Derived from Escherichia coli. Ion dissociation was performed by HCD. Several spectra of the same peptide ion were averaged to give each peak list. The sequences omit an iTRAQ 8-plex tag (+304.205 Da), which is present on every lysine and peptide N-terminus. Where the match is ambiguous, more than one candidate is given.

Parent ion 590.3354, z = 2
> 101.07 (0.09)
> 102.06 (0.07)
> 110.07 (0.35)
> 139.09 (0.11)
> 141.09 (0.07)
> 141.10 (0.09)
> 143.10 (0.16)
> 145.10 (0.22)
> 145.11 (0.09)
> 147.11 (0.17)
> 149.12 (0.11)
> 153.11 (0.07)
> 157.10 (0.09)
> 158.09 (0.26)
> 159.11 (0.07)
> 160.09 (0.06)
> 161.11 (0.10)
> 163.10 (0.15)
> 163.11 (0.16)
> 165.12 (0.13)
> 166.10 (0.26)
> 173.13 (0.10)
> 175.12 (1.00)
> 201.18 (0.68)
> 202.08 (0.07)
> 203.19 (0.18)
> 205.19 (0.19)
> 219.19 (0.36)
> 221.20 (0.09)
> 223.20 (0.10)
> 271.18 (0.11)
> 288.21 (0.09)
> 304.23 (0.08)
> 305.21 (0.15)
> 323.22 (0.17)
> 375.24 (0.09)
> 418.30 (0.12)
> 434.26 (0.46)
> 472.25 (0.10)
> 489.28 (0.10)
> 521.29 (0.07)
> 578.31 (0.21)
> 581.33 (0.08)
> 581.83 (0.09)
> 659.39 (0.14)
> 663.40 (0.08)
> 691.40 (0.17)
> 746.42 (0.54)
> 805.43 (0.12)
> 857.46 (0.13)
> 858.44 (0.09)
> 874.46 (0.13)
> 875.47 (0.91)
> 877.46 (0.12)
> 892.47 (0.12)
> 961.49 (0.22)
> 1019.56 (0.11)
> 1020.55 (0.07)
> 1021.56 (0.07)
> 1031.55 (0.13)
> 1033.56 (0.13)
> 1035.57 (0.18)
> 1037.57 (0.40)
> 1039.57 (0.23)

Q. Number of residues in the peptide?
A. The peptide is 8 residues long.

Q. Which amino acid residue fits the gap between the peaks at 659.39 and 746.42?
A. A difference of 87.03 is observed; it matches serine (S), residue mass 87.03.

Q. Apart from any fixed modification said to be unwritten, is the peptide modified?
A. Nope.

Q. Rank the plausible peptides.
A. ESGINSLR 99%

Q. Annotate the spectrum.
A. [(102.06, "imm(E)"), (158.09, "y1-NH3+"), (175.12, "y1+"), (202.08, "int NS"), (271.18, "y2-NH3+"), (288.21, "y2+"), (305.21, "intact tag"), (375.24, "y3+"), (434.26, "b1+"), (472.25, "y4-NH3+"), (489.28, "y4+"), (521.29, "b2+"), (578.31, "b3+"), (581.33, "prec-H2O++"), (581.83, "prec-NH3++"), (659.39, "y6+"), (663.40, "a4+"), (691.40, "b4+"), (746.42, "y7+"), (805.43, "b5+"), (874.46, "b6-H2O+"), (892.47, "b6+")]

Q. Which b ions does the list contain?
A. b1, b2, b3, b4, b5 and b6.